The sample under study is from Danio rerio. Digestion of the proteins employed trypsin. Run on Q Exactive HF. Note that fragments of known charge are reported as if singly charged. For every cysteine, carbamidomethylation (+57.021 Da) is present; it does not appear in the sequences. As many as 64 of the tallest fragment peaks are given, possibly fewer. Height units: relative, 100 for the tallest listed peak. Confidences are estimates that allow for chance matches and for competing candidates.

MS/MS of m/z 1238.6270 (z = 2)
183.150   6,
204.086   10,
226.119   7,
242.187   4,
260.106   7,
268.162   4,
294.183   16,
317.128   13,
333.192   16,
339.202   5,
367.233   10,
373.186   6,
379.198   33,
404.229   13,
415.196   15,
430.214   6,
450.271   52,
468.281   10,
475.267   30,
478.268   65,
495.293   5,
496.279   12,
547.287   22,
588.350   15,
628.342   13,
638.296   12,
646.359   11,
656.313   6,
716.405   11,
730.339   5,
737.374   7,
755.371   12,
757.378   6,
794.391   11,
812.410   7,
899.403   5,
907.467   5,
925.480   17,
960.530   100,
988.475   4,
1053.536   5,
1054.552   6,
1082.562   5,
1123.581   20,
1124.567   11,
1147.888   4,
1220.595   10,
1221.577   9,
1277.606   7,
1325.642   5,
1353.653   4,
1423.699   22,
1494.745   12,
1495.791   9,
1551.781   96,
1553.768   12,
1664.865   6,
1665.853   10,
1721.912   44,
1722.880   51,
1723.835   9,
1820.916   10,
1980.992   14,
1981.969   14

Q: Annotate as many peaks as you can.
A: y2 +WK 333.192 | y3 +A 404.229 | y4 +A 475.267 | y5 +I 588.350 | y6 +Q 716.405 | y8 +PF 960.530 | y9 +Y 1123.581 | y11 +WN 1423.699 | y12 +A 1494.745 | y13 +G 1551.781 | y14 +I 1664.865 | y15 +G 1721.912 | y16 +V 1820.916 | y17 +C 1980.992 | b5 496.279 | b6 +C 656.313 | b7 +V 755.371 | b8 +G 812.410 | b9 +I 925.480 | b11 +GA 1053.536 | b13 +WN 1353.653 | y10-NH3 1220.595 | b4-H2O 379.198 | b5-H2O 478.268 | b6-H2O 638.296 | b7-H2O 737.374 | b8-H2O 794.391 | b9-H2O 907.467 | a5 468.281 | internal VC 260.106 | internal GVC 317.128 | internal PLGV 367.233 | internal PFQ 373.186 | internal LGVC 430.214 | internal PFQIAA 628.342

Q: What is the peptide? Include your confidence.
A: EPLGVCVGIGAWNYPFQIAAWK (prob. 99%)

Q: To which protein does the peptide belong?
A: 4-trimethylaminobutyraldehyde dehydrogenase A (aldh9a1a, Q7ZVB2), residues 159 to 180 (not unique: other genes encoding it, 1).

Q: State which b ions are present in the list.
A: b5, b6, b7, b8, b9, b11 and b13.

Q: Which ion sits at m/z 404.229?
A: The ion observed at m/z 404.229 is y3. It represents the last 3 residues (AWK), charge 1+.